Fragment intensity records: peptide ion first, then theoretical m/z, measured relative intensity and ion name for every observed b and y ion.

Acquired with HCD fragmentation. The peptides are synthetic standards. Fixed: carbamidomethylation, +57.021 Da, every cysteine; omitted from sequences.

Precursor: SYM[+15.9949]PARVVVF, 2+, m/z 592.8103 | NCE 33
[166.086,23] "y(1)"
[251.103,12] "b(2)"
[265.155,12] "y(2)"
[361.668,5] "b(6)++"
[394.245,1] "y(7)++"
[398.138,8] "b(3)"
[411.202,4] "b(7)++"
[460.737,2] "b(8)++"
[467.763,2] "y(8)++"
[619.393,2] "y(5)"
[690.430,2] "y(6)"
[722.329,4] "b(6)"
[787.482,100] "y(7)"
[821.397,9] "b(7)"
[920.466,17] "b(8)"
[934.518,12] "y(8)"
[1019.534,4] "b(9)"

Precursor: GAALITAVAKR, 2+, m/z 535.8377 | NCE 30
[129.066,5] "b(2)"
[175.119,9] "y(1)"
[200.103,44] "b(3)"
[303.214,2] "y(2)"
[313.187,42] "b(4)"
[323.206,4] "y(6)++"
[374.251,7] "y(3)"
[379.748,11] "y(7)++"
[426.271,7] "b(5)"
[436.290,13] "y(8)++"
[471.808,13] "y(9)++"
[473.319,13] "y(4)"
[507.327,2] "y(10)++"
[527.319,4] "b(6)"
[544.357,25] "y(5)"
[645.404,100] "y(6)"
[758.488,59] "y(7)"
[871.572,10] "y(8)"
[942.609,3] "y(9)"

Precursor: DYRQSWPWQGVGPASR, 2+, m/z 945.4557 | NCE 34
[175.119,16] "y(1)"
[279.098,6] "b(2)"
[435.199,8] "b(3)"
[487.262,12] "y(5)"
[643.352,12] "y(7)"
[650.289,5] "b(5)"
[771.411,6] "y(8)"
[836.369,11] "b(6)"
[887.942,100] "y(15)++"
[1054.543,40] "y(10)"
[1240.622,7] "y(11)"
[1247.559,5] "b(9)"
[1327.654,9] "y(12)"
[1455.713,4] "y(13)"

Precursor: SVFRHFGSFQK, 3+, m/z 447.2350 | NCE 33
[147.113,62] "y(1)"
[187.108,37] "b(2)"
[275.171,21] "y(2)"
[314.172,16] "b(5)++"
[334.176,5] "b(3)"
[357.184,2] "y(6)++"
[387.706,15] "b(6)++"
[416.217,49] "b(7)++"
[422.240,14] "y(3)"
[425.714,4] "y(7)++"
[459.733,54] "b(8)++"
[490.277,64] "b(4)"
[503.764,13] "y(8)++"
[509.272,13] "y(4)"
[533.267,7] "b(9)++"
[566.293,56] "y(5)"
[577.299,100] "y(9)++"
[597.296,4] "b(10)++"
[626.833,14] "y(10)++"
[627.336,96] "b(5)"
[713.362,21] "y(6)"
[774.405,10] "b(6)"
[831.426,14] "b(7)"
[850.421,9] "y(7)"
[918.458,21] "b(8)"
[1065.526,10] "b(9)"

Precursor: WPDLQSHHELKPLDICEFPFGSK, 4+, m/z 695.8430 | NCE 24
[486.218,10] "y(8)++"
[535.287,21] "y(5)"
[542.760,3] "y(9)++"
[566.286,7] "b(14)+++"
[603.981,7] "b(15)+++"
[639.657,10] "y(16)+++"
[657.324,3] "b(16)+++"
[682.356,14] "y(6)"
[685.344,3] "y(17)+++"
[700.339,7] "b(17)+++"
[705.342,7] "y(12)++"
[794.735,10] "y(20)+++"
[811.398,17] "y(7)"
[825.932,3] "y(14)++"
[833.078,24] "y(21)+++"
[865.428,100] "y(22)+++"
[878.753,21] "b(22)+++"
[890.453,3] "y(15)++"
[971.429,17] "y(8)"
[1084.513,3] "y(9)"